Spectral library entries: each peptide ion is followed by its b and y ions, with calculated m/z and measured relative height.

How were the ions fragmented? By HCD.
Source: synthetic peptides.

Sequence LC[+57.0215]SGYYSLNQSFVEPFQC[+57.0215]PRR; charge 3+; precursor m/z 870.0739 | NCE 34
(175.119,330) y1
(274.122,430) b2
(294.655,20) y4^2+
(361.154,50) b3
(418.175,20) b4
(428.273,60) y3
(480.745,330) y7^2+
(545.267,60) y8^2+
(588.303,40) y4
(594.801,50) y9^2+
(668.335,60) y10^2+
(711.851,160) y11^2+
(775.880,60) y12^2+
(832.902,260) y13^2+
(863.430,20) y6
(889.444,250) y14^2+
(932.960,590) y15^2+
(960.483,350) y7
(1014.491,700) y16^2+
(1089.526,60) y8
(1096.023,150) y17^2+
(1124.534,290) y18^2+
(1168.050,1000) y19^2+
(1188.594,30) y9
(1248.065,90) y20^2+
(1335.663,20) y10
(1422.695,30) y11

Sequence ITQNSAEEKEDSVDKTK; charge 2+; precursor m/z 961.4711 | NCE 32
(147.113,130) y1
(215.139,261) b2
(248.160,739) y2
(343.198,87) b3
(376.255,826) y3
(457.241,174) b4
(491.282,478) y4
(544.273,217) b5
(590.351,174) y5
(615.310,87) b6
(677.383,783) y6
(733.354,174) y13^2+
(744.352,87) b7
(790.376,478) y14^2+
(792.410,304) y7
(837.894,217) b15^2+
(854.405,435) y15^2+
(873.395,87) b8
(888.418,609) b16^2+
(904.929,1000) y16^2+
(921.452,522) y8
(1049.547,391) y9
(1130.532,130) b10
(1178.590,478) y10
(1245.559,391) b11
(1307.633,435) y11
(1332.591,174) b12
(1378.670,522) y12
(1431.660,130) b13
(1465.702,304) y13
(1546.687,391) b14
(1579.745,435) y14
(1674.782,87) b15

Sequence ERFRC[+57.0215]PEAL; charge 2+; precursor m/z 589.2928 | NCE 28
(132.102,70) y1
(203.139,120) y2
(286.151,60) b2
(295.164,20) b4^2+
(375.179,150) b5^2+
(423.706,30) b6^2+
(429.234,100) y4
(488.227,500) b7^2+
(523.745,240) b8^2+
(524.771,1000) y8^2+
(745.366,30) y6
(892.435,170) y7

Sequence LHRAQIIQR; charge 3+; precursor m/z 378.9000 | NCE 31
(175.119,170) y1
(204.129,30) b3^2+
(251.150,60) b2
(303.178,170) y2
(303.677,110) b5^2+
(360.219,30) b6^2+
(407.251,20) b3
(416.262,250) y3
(442.775,330) y7^2+
(478.288,20) b4
(511.304,1000) y8^2+
(529.346,100) y4
(606.347,120) b5
(657.404,30) y5
(719.431,60) b6
(728.441,120) y6

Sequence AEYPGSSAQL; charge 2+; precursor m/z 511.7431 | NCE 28
(132.102,540) y1
(201.087,720) b2
(260.160,150) y2
(364.150,170) b3
(418.230,40) y4
(461.203,20) b4
(505.262,30) y5
(518.225,50) b5
(605.257,70) b6
(659.336,1000) y7
(692.289,200) b7
(763.326,130) b8
(822.399,130) y8
(891.384,140) b9

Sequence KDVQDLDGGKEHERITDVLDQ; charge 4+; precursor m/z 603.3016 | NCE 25
(147.076,360) y1
(262.103,300) y2
(375.187,20) y3
(586.283,30) b5
(646.317,180) b17^3+
(679.340,630) b18^3+
(717.034,570) b19^3+
(755.377,1000) b20^3+
(814.394,20) b7
(968.972,20) b17^2+
(1018.506,90) b18^2+

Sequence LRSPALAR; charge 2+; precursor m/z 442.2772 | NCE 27
(175.119,650) y1
(246.156,50) y2
(264.169,40) y5^2+
(270.192,210) b2
(307.685,40) y6^2+
(355.221,20) b7^2+
(357.224,110) b3
(359.240,10) y3
(385.735,90) y7^2+
(430.277,50) y4
(525.314,240) b5
(527.330,430) y5
(614.362,1000) y6
(638.398,420) b6
(709.436,640) b7

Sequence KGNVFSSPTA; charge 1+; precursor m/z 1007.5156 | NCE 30
(288.155,250) y3
(300.167,70) b3
(375.187,60) y4
(399.235,290) b4
(546.303,470) b5
(609.288,60) y6
(633.336,400) b6
(708.356,40) y7
(720.367,1000) b7
(817.420,50) b8
(918.468,110) b9

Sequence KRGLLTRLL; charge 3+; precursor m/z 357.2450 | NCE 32
(132.102,40) y1
(171.616,10) b3^2+
(228.158,20) b4^2+
(245.186,40) y2
(285.203,10) b2
(308.213,10) y5^2+
(342.225,30) b3
(393.266,50) y7^2+
(401.287,140) y3
(413.275,30) b7^2+
(455.309,80) b4
(471.316,90) y8^2+
(502.335,1000) y4
(568.393,20) b5
(615.419,240) y5
(669.441,10) b6
(785.524,20) y7

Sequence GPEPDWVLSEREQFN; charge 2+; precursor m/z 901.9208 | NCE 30
(133.061,90) y1
(155.081,600) b2
(280.129,180) y2
(284.124,640) b3
(381.177,40) b4
(408.188,20) y3
(496.204,150) b5
(537.230,20) y4
(561.283,10) y9^2+
(682.283,160) b6
(693.331,200) y5
(760.362,490) y12^2+
(762.360,50) b13^2+
(781.352,170) b7
(822.374,190) y6
(835.894,40) b14^2+
(873.410,40) y14^2+
(894.436,90) b8
(909.406,720) y7
(981.468,20) b9
(1022.490,1000) y8
(1121.559,520) y9
(1266.611,10) b11
(1307.638,290) y10
(1395.654,30) b12
(1422.665,110) y11
(1519.718,520) y12
(1523.713,40) b13
(1648.760,60) y13

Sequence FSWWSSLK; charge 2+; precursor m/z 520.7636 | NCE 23
(147.113,50) y1
(235.108,490) b2
(260.197,20) y2
(347.229,50) y3
(403.713,380) y6^2+
(421.187,60) b3
(434.261,180) y4
(447.229,50) y7^2+
(607.266,30) b4
(620.340,440) y5
(806.420,1000) y6
(893.452,440) y7

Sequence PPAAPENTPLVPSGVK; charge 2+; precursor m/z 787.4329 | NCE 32
(147.113,140) y1
(195.113,60) b2
(246.181,50) y2
(266.150,170) b3
(303.203,90) y3
(337.187,440) b4
(390.235,40) y4
(434.240,20) b5
(487.287,1000) y5
(563.282,40) b6
(586.356,70) y6
(619.343,80) y12^2+
(654.862,40) y13^2+
(677.325,40) b7
(738.906,90) y15^2+
(778.373,150) b8
(796.493,180) y8
(875.426,10) b9
(897.540,30) y9
(988.510,150) b10
(1011.583,40) y10
(1087.578,280) b11
(1140.626,20) y11
(1237.679,240) y12
(1308.716,30) y13
(1328.684,20) b14
(1379.753,20) y14
(1427.753,20) b15
(1476.806,20) y15

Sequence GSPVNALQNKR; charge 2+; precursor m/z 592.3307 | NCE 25
(145.061,10) b2
(175.119,30) y1
(242.114,30) b3
(303.214,10) y2
(341.182,40) b4
(417.257,30) y3
(422.243,50) y7^2+
(455.225,20) b5
(520.304,1000) y9^2+
(526.262,30) b6
(545.315,60) y4
(563.820,30) y10^2+
(639.346,10) b7
(658.399,90) y5
(729.437,80) y6
(843.480,190) y7
(942.548,40) y8
(1039.601,30) y9